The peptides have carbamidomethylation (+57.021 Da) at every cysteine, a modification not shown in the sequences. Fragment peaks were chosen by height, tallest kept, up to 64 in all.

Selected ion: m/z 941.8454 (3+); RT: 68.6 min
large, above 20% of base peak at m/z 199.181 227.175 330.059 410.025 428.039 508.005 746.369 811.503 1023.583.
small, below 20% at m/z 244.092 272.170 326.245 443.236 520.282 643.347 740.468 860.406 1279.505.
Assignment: IIVIDVSENREEQLVLINPEMLEK
Estimated confidence: 0.90
Could also be: n/a
Mods: none
Formula: C124H211N31O41S
Monoisotopic mass: 2822.5099 Da
Protein: Peptide deformylase (def, A6TEU0)
Position in protein: 58-81
Protein's organism: Klebsiella pneumoniae
Observed mass: 2822.514 Da
Annotation: 199.181 is a2, 227.175 is b2, 326.245 is b3, 520.282 is y4, 740.468 is b7, 746.369 is y6, 860.406 is y7

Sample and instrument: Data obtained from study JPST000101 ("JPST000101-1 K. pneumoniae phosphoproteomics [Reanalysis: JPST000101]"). The biological source of the sample is Klebsiella pneumoniae. Experimental condition: extract: phosphopeptide enrichment. Proteins were cut into peptides with trypsin. What were the spectra measured on? TripleTOF 5600.